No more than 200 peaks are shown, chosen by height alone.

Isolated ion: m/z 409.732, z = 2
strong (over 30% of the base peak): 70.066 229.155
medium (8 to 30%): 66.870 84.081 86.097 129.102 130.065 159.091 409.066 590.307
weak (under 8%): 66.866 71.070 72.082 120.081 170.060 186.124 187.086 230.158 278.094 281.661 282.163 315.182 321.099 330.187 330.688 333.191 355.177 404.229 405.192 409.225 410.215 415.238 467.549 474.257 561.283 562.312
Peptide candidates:
  GKFAWPL: 85%
  something else: 15%
Modified residues: none | Chemical formula: C42H59N9O8 | Calculated mass: 817.4487 Da | Bonds covered: 4 of 6 | From protein: Cell division protein DipM (dipM, A0A0H3C9Q9) | Measured neutral mass: 817.449 Da | Peptide ends: one end was not made by the enzyme | Order not shown by the fragments: G1-K2, P6-L7
Assignments:
229.155,y2
415.238,y3
186.124,b2
333.191,b3
404.229,b4
590.307,b5
315.182,b3-18
562.312,a5
355.177,AWP internal
405.192,FAW internal
70.066,imm. P
84.081,imm. K-17
86.097,imm. L/I
120.081,imm. F
159.091,imm. W
71.070,imm. P isotope
230.158,y2 isotope

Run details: Taxon: Caulobacter vibrioides. Formaldehyde-crosslinked cells grown in M2G with xylose were lysed (French press, Triton X-100), anti-FLAG magnetic bead pull-down, on-bead trypsin digestion, C18 cleanup, LC-MS/MS on Q Exactive Plus. Sample details: strain: NA1000 derivative; material: cells; extract: anti-FLAG co-immunoprecipitation after formaldehyde crosslinking. The sample was digested using trypsin. The instrument was Q Exactive Plus, and the fragmentation method was HCD.